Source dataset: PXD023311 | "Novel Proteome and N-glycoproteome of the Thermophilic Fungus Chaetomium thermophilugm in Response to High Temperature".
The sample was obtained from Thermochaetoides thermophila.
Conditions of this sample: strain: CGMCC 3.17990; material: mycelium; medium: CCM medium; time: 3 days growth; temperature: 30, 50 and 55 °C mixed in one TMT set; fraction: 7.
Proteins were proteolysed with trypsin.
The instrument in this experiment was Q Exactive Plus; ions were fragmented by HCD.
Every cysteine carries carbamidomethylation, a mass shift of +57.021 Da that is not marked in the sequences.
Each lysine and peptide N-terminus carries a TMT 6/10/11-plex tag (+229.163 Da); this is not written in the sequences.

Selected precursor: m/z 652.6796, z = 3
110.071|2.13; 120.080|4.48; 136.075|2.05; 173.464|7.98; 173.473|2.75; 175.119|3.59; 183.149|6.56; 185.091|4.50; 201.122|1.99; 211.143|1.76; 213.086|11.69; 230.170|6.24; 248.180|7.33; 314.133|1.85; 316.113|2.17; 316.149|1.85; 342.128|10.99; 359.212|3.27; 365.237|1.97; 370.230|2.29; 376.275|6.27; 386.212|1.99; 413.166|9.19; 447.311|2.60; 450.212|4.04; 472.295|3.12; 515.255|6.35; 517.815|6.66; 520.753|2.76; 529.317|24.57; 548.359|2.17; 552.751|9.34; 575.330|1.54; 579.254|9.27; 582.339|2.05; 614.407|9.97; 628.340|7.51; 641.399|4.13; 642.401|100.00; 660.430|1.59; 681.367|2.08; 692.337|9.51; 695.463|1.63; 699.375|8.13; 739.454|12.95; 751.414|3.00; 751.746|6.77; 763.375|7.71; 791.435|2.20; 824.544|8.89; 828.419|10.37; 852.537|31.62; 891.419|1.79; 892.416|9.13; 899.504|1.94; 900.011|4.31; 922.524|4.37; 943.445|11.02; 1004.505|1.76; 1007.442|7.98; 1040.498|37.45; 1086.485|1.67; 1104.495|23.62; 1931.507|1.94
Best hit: ELGLPIPDEAIEQM(ox)R
Conf.: very high
PTMs: oxidation on M14 | Molecular formula: C82[13C]4H143N20[15N]O28S | Monoisotopic mass: 1955.0237 Da | Precursor mass error: -3.4 ppm | Intensity explained: 81% | Bonds covered: 13 of 14 | Taxon: Chaetomium thermophilum | Measured neutral mass: 1955.017 Da
Peak labels: 175.119 is y1; 183.149 is LP-CO internal; 185.091 is PD-CO internal; 211.143 is LP internal; 213.086 is PD internal; 230.170 is whole tag; 316.113 is DEA internal; 342.128 is PDE internal; 359.212 is b1; 386.212 is y3-CH4SO; 413.166 is PDEA internal; 450.212 is y3; 472.295 is b2; 515.255 is y4-CH4SO; 520.753 is y9-CH4SO++; 529.317 is b3; 552.751 is y9++; 579.254 is y4; 614.407 is a4; 628.340 is y5-CH4SO; 642.401 is b4; 692.337 is y5; 699.375 is y6-CH4SO; 739.454 is b5; 763.375 is y6; 824.544 is a6; 828.419 is y7-CH4SO; 852.537 is b6; 892.416 is y7; 943.445 is y8-CH4SO; 1007.442 is y8; 1040.498 is y9-CH4SO; 1086.485 is y9-H2O; 1104.495 is y9